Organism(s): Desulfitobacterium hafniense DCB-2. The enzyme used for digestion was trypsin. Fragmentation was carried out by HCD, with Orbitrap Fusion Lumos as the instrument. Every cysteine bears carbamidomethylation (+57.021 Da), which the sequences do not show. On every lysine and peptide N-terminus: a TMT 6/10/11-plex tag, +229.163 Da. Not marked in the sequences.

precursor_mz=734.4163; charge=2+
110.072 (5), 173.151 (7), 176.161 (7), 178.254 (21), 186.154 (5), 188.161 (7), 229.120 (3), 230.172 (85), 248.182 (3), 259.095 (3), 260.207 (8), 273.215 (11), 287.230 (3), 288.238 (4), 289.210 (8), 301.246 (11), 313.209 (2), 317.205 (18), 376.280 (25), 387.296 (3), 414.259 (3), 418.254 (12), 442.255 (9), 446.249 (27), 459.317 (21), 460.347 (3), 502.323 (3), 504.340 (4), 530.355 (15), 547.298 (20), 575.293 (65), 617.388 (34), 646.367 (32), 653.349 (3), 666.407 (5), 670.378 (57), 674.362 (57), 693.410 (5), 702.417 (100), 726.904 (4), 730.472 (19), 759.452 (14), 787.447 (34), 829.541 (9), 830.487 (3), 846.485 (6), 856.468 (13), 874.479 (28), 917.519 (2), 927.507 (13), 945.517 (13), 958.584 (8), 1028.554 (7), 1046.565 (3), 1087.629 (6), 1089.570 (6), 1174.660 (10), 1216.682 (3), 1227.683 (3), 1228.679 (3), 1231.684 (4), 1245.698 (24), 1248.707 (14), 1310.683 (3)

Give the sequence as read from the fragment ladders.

The precursor has m/z 734.4163 and charge 2+, which gives a neutral mass of 1466.818 Da.

Starting from a proton (1.007), the b series reads from the N-terminus:
b1 317.205: +316.198 = S with the terminal +229.16
b2 446.249: +129.044 = E
b3 575.293: +129.044 = E
b4 674.362: +99.069 = V
b5 787.447: +113.085 = L/I
b6 874.479: +87.032 = S
b7 945.517: +71.038 = A
End of the b ladder to MH+ - H2O: 504.30 = a gap consistent with K(+229.16) + M(+15.99)

Sequence with mass gaps: SEEVLSA(504.30 Da). L stands for leucine or isoleucine, which have the same mass.

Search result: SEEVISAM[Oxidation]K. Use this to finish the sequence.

504.30 = M[Oxidation]K[TMT6plex] (calculated 504.293)
Calculated mass 1466.806 Da; observed 1466.818 Da.

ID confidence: 99%
Labelled peaks: 376.280 y1 +K | 317.205 b1 +S | 446.249 b2 +E | 575.293 b3 +E | 674.362 b4 +V | 787.447 b5 +I | 874.479 b6 +S | 945.517 b7 +A | 459.317 y2-CH4SO | 530.355 y3-CH4SO | 617.388 y4-CH4SO | 730.472 y5-CH4SO | 829.541 y6-CH4SO | 958.584 y7-CH4SO | 1087.629 y8-CH4SO | 856.468 b6-H2O | 927.507 b7-H2O | 1028.554 b8-CH4SO | 289.210 a1 | 418.254 a2 | 547.298 a3 | 646.367 a4 | 759.452 a5 | 846.485 a6 | 917.519 a7 | 702.417 precursor-CH4SO^2 | 230.172 tag ion